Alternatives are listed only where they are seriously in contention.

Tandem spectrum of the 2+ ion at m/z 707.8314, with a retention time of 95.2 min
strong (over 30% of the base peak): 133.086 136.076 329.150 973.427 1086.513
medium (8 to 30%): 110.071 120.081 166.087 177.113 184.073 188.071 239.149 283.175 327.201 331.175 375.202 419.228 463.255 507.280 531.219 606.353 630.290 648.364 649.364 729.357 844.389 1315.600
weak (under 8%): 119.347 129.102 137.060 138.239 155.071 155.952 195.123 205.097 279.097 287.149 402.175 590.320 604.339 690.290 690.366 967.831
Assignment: TYHEVVDEIYF
Posterior probability: 99%
Alternatives: none found
Molecular formula: C67H91N13O21
Monoisotopic mass: 1413.6452 Da
Error: +2.1 ppm
Explained intensity: 53%
Backbone bonds with an ion: 8 of 10
Source protein: Pre-mRNA-splicing factor 38B (PRPF38B, Q5VTL8)
Organism: Homo sapiens
Stretches of unproven order: T1-H3
Fragment annotation: 110.07 [imm. H], 120.08 [imm. F], 136.08 [imm. Y], 166.09 [y1], 329.15 [y2], 402.18 [b3], 531.22 [b4], 630.29 [b5], 729.36 [b6], 844.39 [b7], 973.43 [b8], 1086.51 [b9]

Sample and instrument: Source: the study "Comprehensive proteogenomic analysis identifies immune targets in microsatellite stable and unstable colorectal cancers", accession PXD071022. Sample origin: Homo sapiens. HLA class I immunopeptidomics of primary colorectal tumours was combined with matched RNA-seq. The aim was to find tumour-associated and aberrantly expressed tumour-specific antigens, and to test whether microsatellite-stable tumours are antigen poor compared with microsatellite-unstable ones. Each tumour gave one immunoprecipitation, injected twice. The sample: material: primary tumor tissue (sigmoid colon); clinical group: colon adenocarcinoma; extract: HLA class I peptides (W6/32 immunoprecipitation). Was there a digestion step? No, the peptides were measured without protease treatment. MS/MS acquired on Orbitrap Ascend.